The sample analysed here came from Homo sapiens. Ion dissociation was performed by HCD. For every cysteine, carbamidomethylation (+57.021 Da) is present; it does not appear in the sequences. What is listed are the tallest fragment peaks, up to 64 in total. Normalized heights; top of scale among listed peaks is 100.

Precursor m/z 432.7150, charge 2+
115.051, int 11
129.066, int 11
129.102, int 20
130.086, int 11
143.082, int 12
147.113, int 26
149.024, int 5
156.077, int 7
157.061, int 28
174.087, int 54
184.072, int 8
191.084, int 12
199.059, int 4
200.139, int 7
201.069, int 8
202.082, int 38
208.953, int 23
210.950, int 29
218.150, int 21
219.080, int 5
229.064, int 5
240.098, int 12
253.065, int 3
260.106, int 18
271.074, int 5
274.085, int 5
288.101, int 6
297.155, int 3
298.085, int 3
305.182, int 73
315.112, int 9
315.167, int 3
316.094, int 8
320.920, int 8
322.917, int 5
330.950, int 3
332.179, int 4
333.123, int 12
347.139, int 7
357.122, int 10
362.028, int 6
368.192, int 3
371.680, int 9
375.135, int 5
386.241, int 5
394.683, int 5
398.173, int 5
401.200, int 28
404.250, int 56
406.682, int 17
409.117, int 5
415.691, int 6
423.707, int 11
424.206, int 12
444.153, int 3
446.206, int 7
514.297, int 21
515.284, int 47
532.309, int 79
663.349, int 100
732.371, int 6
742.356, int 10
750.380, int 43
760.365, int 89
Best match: NSMQVSAK
Probability: 99%
Formula: C34H61N11O13S
Neutral mass: 863.415 Da
Fragment ions:
115.051, int 11 none
129.066, int 11 none
129.102, int 20 y1-H2O
130.086, int 11 y1-NH3
143.082, int 12 none
147.113, int 26 y1
149.024, int 5 none
156.077, int 7 none
157.061, int 28 none
174.087, int 54 a2
184.072, int 8 b2-H2O
191.084, int 12 internal SM-CO
199.059, int 4 none
200.139, int 7 y2-H2O
201.069, int 8 internal SM-H2O
202.082, int 38 b2
208.953, int 23 none
210.950, int 29 none
218.150, int 21 y2
219.080, int 5 internal SM
229.064, int 5 none
240.098, int 12 none
253.065, int 3 none
260.106, int 18 internal MQ
271.074, int 5 none
274.085, int 5 none
288.101, int 6 none
297.155, int 3 internal QVS-H2O
298.085, int 3 none
305.182, int 73 y3
315.112, int 9 b3-H2O
315.167, int 3 internal QVS
316.094, int 8 b3-NH3
320.920, int 8 none
322.917, int 5 none
330.950, int 3 none
332.179, int 4 y6 2+
333.123, int 12 b3
347.139, int 7 internal SMQ
357.122, int 10 none
362.028, int 6 none
368.192, int 3 none
371.680, int 9 none
375.135, int 5 none
386.241, int 5 y4-H2O
394.683, int 5 none
398.173, int 5 none
401.200, int 28 none
404.250, int 56 y4
406.682, int 17 none
409.117, int 5 none
415.691, int 6 none
423.707, int 11 p-H2O 2+
424.206, int 12 p-NH3 2+
444.153, int 3 b4-NH3
446.206, int 7 internal SMQV
514.297, int 21 y5-H2O
515.284, int 47 y5-NH3
532.309, int 79 y5
663.349, int 100 y6
732.371, int 6 y7-H2O
742.356, int 10 none
750.380, int 43 y7
760.365, int 89 none